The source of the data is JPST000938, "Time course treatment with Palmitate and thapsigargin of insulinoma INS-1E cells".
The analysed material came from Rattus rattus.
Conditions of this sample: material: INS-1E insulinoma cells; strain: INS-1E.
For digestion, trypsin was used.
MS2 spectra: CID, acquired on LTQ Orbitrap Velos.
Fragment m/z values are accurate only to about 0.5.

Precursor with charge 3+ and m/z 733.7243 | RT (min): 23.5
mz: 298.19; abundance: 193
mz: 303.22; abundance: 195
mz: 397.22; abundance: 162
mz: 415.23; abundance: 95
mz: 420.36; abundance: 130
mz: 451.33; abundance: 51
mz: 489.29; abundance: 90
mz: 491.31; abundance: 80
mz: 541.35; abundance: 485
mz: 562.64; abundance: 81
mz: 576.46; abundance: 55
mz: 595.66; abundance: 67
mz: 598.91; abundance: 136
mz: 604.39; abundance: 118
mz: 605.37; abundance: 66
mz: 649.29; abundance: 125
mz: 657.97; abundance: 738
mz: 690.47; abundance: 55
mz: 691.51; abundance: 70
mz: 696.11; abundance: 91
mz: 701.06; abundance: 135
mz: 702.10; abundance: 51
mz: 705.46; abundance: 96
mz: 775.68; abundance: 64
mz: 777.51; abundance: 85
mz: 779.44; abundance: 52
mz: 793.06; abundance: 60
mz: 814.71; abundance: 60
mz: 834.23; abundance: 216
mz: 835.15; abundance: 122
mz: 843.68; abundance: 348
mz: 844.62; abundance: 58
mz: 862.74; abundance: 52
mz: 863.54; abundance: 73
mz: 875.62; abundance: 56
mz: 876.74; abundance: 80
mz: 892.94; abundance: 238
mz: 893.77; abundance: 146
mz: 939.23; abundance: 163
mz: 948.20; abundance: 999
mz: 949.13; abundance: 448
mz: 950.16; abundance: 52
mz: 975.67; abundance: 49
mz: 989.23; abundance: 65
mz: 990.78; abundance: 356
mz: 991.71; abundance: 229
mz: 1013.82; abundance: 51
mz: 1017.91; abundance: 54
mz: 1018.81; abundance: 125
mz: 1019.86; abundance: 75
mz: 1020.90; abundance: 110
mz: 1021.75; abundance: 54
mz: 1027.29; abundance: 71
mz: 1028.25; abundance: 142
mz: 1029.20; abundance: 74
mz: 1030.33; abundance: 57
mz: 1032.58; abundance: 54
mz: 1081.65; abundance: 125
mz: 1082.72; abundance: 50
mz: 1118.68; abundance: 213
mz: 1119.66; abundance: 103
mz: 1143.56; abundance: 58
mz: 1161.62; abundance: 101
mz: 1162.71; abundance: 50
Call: [+42.0106]-ADSVVGK[+304.2054]DK[+304.2054]C[+57.0215]GEQR
Posterior probability: 0.99
PTMs: acetylation on the N-terminus, an iTRAQ 8-plex tag on K7, an iTRAQ 8-plex tag on K9 and carbamidomethylation on C10 | Backbone bonds with an ion: 9 of 13 | Stretches of unproven order: S3-V4, G6-K7, G11-E12, Q13-R14
Annotated peaks:
| m/z | ion |
|---|---|
| 303.22 | y2 |
| 489.29 | y4 |
| 649.29 | y5 |
| 1081.65 | y6 |
| 541.35 | y6++ |
| 598.91 | y7++ |
| 843.68 | y9++ |
| 892.94 | y10++ |
| 657.97 | y12+++ |
| 696.11 | y13+++ |
| 415.23 | b4 |
| 1118.68 | b8 |
| 298.19 | b3-H2O |
| 397.22 | b4-H2O |
| 1082.72 | y6 M+1 |
| 1119.66 | b8 M+1 |